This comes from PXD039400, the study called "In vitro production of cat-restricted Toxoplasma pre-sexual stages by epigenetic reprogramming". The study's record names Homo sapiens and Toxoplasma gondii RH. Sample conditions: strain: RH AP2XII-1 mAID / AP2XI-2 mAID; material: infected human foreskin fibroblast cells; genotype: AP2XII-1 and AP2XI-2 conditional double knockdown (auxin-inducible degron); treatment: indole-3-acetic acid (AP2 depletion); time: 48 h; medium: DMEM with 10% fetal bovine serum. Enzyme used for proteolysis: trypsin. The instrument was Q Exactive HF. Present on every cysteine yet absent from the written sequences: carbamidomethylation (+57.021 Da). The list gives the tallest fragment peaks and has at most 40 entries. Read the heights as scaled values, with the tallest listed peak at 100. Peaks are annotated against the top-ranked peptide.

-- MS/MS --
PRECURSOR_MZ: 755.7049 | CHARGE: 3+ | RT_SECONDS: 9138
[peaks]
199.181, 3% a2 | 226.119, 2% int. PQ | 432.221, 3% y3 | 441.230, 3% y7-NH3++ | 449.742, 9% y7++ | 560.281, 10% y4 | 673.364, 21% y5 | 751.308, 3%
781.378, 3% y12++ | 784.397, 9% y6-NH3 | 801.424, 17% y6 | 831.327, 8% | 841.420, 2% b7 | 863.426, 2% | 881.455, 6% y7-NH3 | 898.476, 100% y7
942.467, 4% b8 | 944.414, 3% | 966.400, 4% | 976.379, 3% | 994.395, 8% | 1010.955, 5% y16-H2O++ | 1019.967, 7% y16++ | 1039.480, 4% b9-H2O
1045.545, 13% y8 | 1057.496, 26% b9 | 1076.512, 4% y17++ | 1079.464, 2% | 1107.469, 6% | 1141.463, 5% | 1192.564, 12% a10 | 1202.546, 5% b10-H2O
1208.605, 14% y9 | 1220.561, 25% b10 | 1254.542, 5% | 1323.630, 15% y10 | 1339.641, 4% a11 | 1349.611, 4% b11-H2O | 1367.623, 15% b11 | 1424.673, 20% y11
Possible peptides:
- ILNEFSHTDYFPQIQQER: almost certain, 99%
PTMs: none
Molecular formula: C102H149N27O32
Calculated monoisotopic mass: 2264.0862 Da
Matched intensity: 88%
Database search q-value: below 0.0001
Order taken from the database: N3-S6, Q16-R18